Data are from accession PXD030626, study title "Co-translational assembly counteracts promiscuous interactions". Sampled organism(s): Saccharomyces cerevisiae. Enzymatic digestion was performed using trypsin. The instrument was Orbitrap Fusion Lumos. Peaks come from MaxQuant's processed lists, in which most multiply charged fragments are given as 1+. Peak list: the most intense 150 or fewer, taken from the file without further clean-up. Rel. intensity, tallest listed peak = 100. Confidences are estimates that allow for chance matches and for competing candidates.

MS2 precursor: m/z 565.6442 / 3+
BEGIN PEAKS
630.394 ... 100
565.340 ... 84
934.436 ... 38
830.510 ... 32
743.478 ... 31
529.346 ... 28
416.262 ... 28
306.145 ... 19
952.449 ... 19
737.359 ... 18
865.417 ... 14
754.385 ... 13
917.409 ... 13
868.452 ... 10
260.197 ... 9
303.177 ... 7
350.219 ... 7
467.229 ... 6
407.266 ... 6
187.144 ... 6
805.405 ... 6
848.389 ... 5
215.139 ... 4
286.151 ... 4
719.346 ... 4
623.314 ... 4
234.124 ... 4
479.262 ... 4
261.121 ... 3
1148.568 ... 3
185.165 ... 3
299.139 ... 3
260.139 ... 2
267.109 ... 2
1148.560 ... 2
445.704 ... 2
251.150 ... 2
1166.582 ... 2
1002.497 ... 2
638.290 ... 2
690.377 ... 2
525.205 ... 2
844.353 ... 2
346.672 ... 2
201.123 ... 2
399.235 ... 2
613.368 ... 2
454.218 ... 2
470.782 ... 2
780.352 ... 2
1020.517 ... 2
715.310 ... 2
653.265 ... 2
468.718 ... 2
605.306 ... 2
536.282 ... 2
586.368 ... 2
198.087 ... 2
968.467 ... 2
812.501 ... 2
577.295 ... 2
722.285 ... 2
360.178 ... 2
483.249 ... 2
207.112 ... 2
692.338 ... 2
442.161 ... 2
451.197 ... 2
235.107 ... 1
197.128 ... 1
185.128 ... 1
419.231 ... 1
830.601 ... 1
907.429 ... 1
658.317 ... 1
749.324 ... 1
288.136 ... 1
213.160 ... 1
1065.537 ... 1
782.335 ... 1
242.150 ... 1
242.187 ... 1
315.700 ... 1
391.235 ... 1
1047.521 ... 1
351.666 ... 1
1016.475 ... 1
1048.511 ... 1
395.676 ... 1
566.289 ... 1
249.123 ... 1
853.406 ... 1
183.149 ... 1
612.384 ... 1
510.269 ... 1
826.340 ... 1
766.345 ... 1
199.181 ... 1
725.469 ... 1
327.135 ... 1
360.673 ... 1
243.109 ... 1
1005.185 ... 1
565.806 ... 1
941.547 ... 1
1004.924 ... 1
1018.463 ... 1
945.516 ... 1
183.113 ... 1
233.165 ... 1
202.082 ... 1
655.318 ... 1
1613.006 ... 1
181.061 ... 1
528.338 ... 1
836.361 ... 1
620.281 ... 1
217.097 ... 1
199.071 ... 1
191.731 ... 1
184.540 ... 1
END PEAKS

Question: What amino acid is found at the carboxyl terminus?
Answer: Arginine, i.e. R.

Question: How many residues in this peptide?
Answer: Its length is 15 residues.

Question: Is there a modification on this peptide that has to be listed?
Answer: No, there is none to report.

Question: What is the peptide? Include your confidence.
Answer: VLHEGSNQSITLIQR
Match probability: 99%

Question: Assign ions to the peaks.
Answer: 630.394 -> y5, 934.436 -> b9-H2O, 830.510 -> y7, 743.478 -> y6, 529.346 -> y4, 416.262 -> y3, 952.449 -> b9, 737.359 -> b7, 865.417 -> b8, 303.177 -> y2, 350.219 -> b3, 187.144 -> internal IT-CO, 848.389 -> b8-NH3, 215.139 -> internal IT, 286.151 -> y2-NH3, 719.346 -> b7-H2O, 623.314 -> b6, 479.262 -> b4, 1148.568 -> b11-H2O, 185.165 -> a2, 267.109 -> internal HE, 251.150 -> internal LH, 1166.582 -> b11, 201.123 -> internal SI, 399.235 -> y3-NH3, 613.368 -> y5-NH3, 470.782 -> y8-H2O²⁺, 605.306 -> b6-H2O, 536.282 -> b5, 812.501 -> y7-H2O, 360.178 -> b7-H2O²⁺, 197.128 -> internal IT-H2O, 213.160 -> b2, 1065.537 -> b10, 242.150 -> internal IQ, 315.700 -> y5²⁺, 1047.521 -> b10-H2O, 1048.511 -> b10-NH3, 612.384 -> y5-H2O, 725.469 -> y6-H2O, 360.673 -> b7-NH3²⁺, 243.109 -> internal NQ, 941.547 -> y8-NH3, 183.113 -> internal SI-H2O, 202.082 -> internal SN

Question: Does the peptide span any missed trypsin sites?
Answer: No, none.

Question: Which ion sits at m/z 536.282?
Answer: The identity of the m/z 536.282 peak is b5: the first 5 residues (VLHEG), charge 1+.